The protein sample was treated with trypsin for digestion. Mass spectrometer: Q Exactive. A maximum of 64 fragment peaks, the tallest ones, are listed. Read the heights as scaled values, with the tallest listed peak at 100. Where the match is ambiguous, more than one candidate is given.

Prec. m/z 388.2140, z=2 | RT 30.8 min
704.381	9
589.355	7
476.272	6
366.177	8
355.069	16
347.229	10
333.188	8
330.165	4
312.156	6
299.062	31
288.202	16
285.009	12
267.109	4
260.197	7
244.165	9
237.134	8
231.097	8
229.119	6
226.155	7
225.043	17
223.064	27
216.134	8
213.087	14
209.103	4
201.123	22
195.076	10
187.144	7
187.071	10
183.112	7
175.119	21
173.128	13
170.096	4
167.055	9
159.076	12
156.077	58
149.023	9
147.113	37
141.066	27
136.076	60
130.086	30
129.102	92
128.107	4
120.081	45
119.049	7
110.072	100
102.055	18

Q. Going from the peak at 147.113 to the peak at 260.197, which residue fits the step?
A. Here the gap is 113.084, a match for leucine or isoleucine (L/I) with its residue mass of 113.084.

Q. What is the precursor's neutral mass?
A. 774.413 Da [(m/z − 1.00728) × 2].

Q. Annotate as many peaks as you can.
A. y1 +K 147.113, y2 +I 260.197, y3 +S 347.229, y4 +E 476.272, y5 +L 589.355, y6 +D 704.381, b2 +AD 187.071, y1-H2O 129.102, y1-NH3 130.086, a2 159.076, imm(E) 102.055

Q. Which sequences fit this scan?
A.
1) ADLESIK | 99%

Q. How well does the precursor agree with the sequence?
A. We calculate m/z 388.2134, so the error is +1.4 ppm.

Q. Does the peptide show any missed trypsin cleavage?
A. No site was missed.

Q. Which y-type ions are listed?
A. y1, y2, y3, y4, y5 and y6.

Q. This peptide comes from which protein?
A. Myocilin (MYOC, F6QKR7), residues 69 to 75.